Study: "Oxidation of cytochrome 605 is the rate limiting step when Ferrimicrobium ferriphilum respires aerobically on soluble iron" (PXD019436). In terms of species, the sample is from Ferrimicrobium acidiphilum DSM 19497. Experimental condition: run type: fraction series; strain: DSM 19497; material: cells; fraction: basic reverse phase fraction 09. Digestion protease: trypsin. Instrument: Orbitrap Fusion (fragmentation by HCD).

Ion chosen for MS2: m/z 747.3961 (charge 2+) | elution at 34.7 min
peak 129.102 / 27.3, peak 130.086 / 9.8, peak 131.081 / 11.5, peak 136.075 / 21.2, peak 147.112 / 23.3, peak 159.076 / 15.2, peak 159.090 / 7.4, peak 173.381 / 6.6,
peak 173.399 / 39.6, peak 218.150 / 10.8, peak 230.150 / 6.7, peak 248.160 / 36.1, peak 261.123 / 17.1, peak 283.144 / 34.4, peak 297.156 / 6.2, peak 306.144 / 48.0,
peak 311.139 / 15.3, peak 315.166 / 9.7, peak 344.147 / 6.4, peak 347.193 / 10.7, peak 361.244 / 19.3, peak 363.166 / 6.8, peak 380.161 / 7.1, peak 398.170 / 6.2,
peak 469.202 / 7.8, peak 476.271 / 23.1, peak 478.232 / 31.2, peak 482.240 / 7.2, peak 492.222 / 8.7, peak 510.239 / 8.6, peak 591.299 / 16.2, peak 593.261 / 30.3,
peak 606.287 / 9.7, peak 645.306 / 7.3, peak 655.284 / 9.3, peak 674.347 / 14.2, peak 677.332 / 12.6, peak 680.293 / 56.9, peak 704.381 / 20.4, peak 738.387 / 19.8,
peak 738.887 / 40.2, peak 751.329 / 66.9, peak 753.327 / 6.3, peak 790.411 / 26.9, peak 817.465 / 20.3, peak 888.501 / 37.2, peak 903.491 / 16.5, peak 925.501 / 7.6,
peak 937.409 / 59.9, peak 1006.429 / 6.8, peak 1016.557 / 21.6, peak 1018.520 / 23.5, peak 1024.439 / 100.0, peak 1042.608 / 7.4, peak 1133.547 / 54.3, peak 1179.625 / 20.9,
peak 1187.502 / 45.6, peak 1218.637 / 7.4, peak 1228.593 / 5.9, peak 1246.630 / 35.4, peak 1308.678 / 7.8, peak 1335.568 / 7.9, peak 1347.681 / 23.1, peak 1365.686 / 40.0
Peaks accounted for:
  147.112 y1
  248.160 y2
  361.244 y3
  476.271 y4
  591.299 y5
  704.381 y6
  817.465 y7
  888.501 y8
  1016.557 y9
  1179.625 y10
  1308.678 y11
  1365.686 y12
  315.166 b3
  478.232 b4
  606.287 b5
  677.332 b6
  790.411 b7
  903.491 b8
  1018.520 b9
  1133.547 b10
  1246.630 b11
  1347.681 b12
  674.347 b12++
  129.102 y1-H2O
  130.086 y1-NH3
  230.150 y2-H2O
  297.156 b3-H2O
  1218.637 a11
  738.387 p-H2O++
  738.887 p-NH3++
  344.147 int LDD
  363.166 int YQA
  136.075 imm. Y
Candidate peptides:
1. KGEYQALLDDLTK (very high)
Molecular formula: C66H108N16O23
Calculated mass: 1492.7773 Da
Backbone bonds with an ion: 12 of 12
Measured neutral mass: 1492.778 Da
Order not shown by the fragments: none